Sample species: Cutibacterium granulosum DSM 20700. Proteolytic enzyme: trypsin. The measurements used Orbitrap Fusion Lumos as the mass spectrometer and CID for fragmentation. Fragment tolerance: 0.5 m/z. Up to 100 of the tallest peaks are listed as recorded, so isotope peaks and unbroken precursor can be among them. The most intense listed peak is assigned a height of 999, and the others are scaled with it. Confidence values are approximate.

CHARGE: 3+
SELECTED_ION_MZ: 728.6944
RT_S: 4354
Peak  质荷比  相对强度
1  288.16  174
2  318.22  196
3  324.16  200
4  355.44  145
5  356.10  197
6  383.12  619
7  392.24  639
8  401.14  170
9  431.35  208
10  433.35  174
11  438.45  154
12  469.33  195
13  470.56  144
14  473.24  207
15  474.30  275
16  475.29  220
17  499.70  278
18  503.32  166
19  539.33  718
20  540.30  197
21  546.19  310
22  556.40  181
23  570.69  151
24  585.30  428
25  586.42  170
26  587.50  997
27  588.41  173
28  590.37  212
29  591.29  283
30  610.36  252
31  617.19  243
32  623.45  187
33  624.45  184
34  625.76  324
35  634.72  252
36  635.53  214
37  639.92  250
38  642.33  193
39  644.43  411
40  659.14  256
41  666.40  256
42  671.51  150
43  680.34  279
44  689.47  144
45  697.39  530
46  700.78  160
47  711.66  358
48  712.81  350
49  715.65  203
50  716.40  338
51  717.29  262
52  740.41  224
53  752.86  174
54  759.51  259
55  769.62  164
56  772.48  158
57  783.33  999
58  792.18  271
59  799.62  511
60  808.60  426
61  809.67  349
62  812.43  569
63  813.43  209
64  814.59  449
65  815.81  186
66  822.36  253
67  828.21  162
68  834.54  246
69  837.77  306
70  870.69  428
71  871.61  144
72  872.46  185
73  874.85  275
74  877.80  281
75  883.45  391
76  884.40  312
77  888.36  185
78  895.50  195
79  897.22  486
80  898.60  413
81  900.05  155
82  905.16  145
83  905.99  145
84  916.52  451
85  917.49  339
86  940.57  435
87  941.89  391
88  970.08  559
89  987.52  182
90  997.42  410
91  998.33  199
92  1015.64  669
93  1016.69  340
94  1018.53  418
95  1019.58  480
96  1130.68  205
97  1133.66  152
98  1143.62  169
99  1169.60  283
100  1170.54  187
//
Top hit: VFAIGVESIVN(deam)GGGADSAFNMK, probability 95%
Elemental formula: C96H150N24O32S; Error: +2.1 ppm; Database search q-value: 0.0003
Peak annotations: 392.24 = y3, 539.33 = y4, 610.36 = y5, 697.39 = y6, 812.43 = y7, 883.45 = y8, 940.57 = y9, 997.42 = y10, 1169.60 = y12, 585.30 = y12++, 799.62 = y16++, 318.22 = b3, 431.35 = b4, 587.50 = b6, 716.40 = b7, 916.52 = b9, 1015.64 = b10, 1130.68 = b11, 897.22 = b19++, 1019.58 = b21++, 680.34 = y6-NH3, 898.60 = b9-H2O, 814.59 = b18-H2O++, 540.30 = y4 isotope, 588.41 = b6 isotope, 813.43 = y7 isotope, 917.49 = b9 isotope, 998.33 = y10 isotope, 1016.69 = b10 isotope, 1170.54 = y12 isotope